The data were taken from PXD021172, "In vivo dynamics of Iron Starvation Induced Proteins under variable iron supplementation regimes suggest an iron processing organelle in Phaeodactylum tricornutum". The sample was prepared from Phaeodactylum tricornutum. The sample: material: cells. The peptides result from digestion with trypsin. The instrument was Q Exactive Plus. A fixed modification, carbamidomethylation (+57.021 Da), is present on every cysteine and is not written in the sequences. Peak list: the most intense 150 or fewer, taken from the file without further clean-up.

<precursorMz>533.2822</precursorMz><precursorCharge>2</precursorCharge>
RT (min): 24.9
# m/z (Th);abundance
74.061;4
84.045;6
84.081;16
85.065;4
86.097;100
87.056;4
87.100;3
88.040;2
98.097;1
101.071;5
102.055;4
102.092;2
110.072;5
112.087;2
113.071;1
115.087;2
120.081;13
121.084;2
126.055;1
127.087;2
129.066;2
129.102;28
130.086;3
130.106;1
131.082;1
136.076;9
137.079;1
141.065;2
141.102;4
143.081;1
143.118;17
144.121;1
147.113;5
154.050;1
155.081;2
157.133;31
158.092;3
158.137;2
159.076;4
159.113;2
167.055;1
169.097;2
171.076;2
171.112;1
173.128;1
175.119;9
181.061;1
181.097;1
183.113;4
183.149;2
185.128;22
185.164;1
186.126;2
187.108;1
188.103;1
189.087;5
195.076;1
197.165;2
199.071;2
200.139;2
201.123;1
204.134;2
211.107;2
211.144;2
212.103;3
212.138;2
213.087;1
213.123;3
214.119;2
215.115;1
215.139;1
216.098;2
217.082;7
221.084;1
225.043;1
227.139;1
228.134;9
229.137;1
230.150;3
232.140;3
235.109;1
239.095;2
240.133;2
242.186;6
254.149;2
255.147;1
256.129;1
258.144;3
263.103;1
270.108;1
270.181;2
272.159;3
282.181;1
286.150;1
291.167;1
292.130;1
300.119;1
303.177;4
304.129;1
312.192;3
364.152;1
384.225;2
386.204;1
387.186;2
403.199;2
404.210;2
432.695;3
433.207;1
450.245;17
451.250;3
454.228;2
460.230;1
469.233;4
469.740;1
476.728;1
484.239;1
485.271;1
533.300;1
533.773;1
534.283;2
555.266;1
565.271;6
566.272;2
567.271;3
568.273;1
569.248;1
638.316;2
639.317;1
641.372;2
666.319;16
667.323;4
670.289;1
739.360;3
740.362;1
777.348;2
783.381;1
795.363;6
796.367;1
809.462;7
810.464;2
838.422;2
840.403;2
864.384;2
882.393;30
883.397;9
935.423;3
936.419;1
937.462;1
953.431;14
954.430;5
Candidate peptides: {"LNVTAYQEK": "near certain, 99%"}
Elemental formula: C47H76N12O16
Calculated mass: 1064.5502 Da
Mass error: -0.4 ppm
Share of listed intensity explained: 36%
Protein: E1 ubiquitin-activating enzyme (hUba1, B7G3Z1)
Residues: 525-533
Measured neutral mass: 1064.550 Da
Order not shown by the fragments: L1-N2, Q7-E8
Identified fragments: 74.06 immonium T; 84.05 immonium E-H2O; 84.08 immonium K-NH3; 86.10 immonium L/I; 87.06 immonium N; 87.10 immonium L/I isotope; 101.07 immonium Q; 102.06 immonium E; 129.10 y1-H2O; 130.09 y1-NH3; 130.11 y1-H2O isotope; 136.08 immonium Y; 137.08 immonium Y isotope; 147.11 y1; 200.14 a2; 211.11 b2-NH3; 228.13 b2; 229.14 b2 isotope; 258.14 y2-H2O; 386.20 y3-H2O; 387.19 y3-NH3; 404.21 y3; 567.27 y4; 568.27 y4 isotope; 638.32 y5; 639.32 y5 isotope; 739.36 y6; 740.36 y6 isotope; 838.42 y7
Probably co-isolated: IASETDFAGR (2+, m/z 533.76): 175.12 y1; 185.13 b2; 232.14 y2; 272.16 b3; 303.18 y3; 450.25 y4; 565.27 y5; 666.32 y6; 795.36 y7; 882.39 y8; 953.43 y9